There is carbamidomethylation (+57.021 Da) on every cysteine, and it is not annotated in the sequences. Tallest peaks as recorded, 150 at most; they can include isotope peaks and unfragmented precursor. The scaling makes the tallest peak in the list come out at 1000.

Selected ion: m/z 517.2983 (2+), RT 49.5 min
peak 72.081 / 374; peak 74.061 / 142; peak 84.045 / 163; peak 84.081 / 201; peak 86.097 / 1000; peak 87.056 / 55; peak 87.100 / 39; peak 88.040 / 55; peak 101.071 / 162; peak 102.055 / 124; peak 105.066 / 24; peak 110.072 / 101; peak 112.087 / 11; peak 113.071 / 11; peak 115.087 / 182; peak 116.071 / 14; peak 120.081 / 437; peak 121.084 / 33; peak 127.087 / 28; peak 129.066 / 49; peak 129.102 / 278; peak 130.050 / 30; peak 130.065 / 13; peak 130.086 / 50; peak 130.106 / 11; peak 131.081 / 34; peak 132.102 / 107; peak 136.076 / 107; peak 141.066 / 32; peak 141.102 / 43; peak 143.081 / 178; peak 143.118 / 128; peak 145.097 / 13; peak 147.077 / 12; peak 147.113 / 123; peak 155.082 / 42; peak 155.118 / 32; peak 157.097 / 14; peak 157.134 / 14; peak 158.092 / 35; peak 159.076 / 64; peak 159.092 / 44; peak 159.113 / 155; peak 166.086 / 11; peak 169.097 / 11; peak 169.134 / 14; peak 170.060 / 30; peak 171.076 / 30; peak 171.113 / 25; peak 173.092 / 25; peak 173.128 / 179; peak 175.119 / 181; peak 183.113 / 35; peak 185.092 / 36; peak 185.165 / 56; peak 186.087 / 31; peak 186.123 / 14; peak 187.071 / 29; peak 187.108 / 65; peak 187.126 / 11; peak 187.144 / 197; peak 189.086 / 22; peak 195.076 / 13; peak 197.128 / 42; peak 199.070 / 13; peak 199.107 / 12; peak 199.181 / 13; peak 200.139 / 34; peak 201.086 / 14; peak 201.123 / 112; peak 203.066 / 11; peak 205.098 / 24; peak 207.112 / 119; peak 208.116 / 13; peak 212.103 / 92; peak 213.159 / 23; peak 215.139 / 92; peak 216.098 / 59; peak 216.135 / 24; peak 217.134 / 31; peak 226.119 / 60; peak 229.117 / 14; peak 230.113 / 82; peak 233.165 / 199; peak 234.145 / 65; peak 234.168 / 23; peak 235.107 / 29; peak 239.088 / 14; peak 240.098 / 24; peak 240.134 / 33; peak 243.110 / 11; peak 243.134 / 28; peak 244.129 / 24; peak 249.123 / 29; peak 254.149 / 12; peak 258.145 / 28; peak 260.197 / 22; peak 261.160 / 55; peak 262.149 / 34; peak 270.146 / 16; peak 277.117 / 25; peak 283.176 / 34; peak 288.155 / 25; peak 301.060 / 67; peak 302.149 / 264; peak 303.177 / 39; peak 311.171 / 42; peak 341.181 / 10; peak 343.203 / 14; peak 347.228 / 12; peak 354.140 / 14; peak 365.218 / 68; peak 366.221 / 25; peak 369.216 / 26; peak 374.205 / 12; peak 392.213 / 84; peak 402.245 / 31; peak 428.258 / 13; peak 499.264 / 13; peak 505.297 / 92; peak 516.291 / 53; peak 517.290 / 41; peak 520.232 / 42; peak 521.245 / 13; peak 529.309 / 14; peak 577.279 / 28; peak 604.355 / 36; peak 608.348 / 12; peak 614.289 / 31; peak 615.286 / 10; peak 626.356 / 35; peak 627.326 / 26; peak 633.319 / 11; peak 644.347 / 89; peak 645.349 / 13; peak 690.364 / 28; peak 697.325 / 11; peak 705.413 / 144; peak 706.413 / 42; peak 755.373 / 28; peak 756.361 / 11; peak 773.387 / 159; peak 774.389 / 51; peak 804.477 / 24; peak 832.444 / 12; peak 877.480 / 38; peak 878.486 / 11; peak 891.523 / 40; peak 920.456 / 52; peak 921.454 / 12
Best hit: AASVTVIGTSK
Certainty: 0.99
Modifications: none
Theoretical neutral mass: 1032.5815 Da
Precursor mass error: +0.5 ppm
Share of listed intensity explained: 36%
Cleavages seen: 7 of 10
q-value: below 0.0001
Taxon: Danio rerio
Observed mass: 1032.582 Da
Residues whose order the peaks leave open: T5-V6, G8-T9
Annotation: 72.081 is imm. V | 74.061 is imm. T | 84.081 is imm. K-17 | 86.097 is imm. L/I | 87.100 is imm. L/I+i | 115.087 is a2 | 129.102 is y1-18 | 130.086 is y1-17 | 143.081 is b2 | 147.113 is y1 | 212.103 is b3-18 | 216.135 is y2-18 | 230.113 is b3 | 234.145 is y2 | 240.134 is internal ASV-18 | 258.145 is internal ASV | 270.146 is internal SVT-18 | 288.155 is internal SVT | 311.171 is b4-18 | 374.205 is y4-18 | 392.213 is y4 | 505.297 is y5 | 705.413 is y7 | 706.413 is y7+i | 804.477 is y8

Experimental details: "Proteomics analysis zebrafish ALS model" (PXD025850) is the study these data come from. Source species: Danio rerio. Proteomics of 6 day old zebrafish larvae comparing a stable C9orf72 knockdown line (C9-miR, synthetic miRNA) with wild-type siblings. The study asks how reduced C9orf72 function alters the larval proteome in an ALS/FTD model. Proteins were cut into peptides with trypsin. Recorded on Q Exactive.